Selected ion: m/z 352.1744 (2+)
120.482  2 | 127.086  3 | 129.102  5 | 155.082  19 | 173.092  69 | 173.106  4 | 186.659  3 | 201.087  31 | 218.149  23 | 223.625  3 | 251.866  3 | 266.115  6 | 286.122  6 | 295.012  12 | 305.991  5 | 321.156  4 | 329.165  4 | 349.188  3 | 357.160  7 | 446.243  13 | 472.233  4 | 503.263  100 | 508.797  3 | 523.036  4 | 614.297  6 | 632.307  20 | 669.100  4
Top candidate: AEGPMAK
Conf.: 0.99
Could also be: none
Modifications: none
Theoretical neutral mass: 702.3371 Da
Precursor error: -4.0 ppm
Explained intensity: 84%
Bonds covered: 5 of 6
Protein: Ubiquitin-conjugating enzyme E2 S (UBE2S, Q16763)
Observed mass: 702.334 Da
Residues whose order the peaks leave open: A6-K7
Assignments:
120.482  2 ? | 127.086  3 internal GP-CO | 129.102  5 y1-H2O+ | 155.082  19 internal GP | 173.092  69 a2+ | 173.106  4 ? | 186.659  3 ? | 201.087  31 b2+ | 218.149  23 y2+ | 223.625  3 y4++ | 251.866  3 ? | 266.115  6 ? | 286.122  6 internal GPM | 295.012  12 ? | 305.991  5 ? | 321.156  4 ? | 329.165  4 ? | 349.188  3 y3+ | 357.160  7 internal GPMA | 446.243  13 y4+ | 472.233  4 ? | 503.263  100 y5+ | 508.797  3 ? | 523.036  4 ? | 614.297  6 y6-H2O+ | 632.307  20 y6+ | 669.100  4 ?

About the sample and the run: Organism of origin: Homo sapiens. Fragmented by HCD.